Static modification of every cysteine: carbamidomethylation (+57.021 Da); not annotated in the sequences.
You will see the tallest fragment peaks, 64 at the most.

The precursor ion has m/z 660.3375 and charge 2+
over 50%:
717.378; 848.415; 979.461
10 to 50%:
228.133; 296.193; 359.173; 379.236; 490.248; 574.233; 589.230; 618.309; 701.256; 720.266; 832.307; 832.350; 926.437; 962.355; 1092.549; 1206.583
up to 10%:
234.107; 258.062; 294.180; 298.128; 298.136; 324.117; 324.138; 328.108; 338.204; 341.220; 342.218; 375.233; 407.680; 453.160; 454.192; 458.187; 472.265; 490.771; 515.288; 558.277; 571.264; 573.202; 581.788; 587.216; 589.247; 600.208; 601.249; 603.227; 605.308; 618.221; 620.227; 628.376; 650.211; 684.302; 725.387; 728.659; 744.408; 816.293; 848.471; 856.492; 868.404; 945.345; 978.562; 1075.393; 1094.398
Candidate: LNLMMVQDDIK
P(correct): 99%
Modifications: none | Precursor error: -1.6 ppm | Share of listed intensity explained: 50% | Bond coverage: 7 of 10 | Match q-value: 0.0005 | Protein match: Uncharacterized protein LOC109067214 isoform X1 (LOC109067214, A0A9R0ADH7) | Precursor neutral mass: 1318.660 Da | Residues whose order the peaks leave open: D8-K11
Identified fragments: 228.13 = b2, 341.22 = b3, 359.17 = int. NLM, 458.19 = int. VQDD, 472.27 = b4, 490.25 = y4, 618.31 = y5, 717.38 = y6, 848.42 = y7, 979.46 = y8, 1092.55 = y9, 1206.58 = y10

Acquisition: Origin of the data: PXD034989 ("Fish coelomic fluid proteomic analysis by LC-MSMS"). Digestion: trypsin. The spectra were recorded on timsTOF Pro.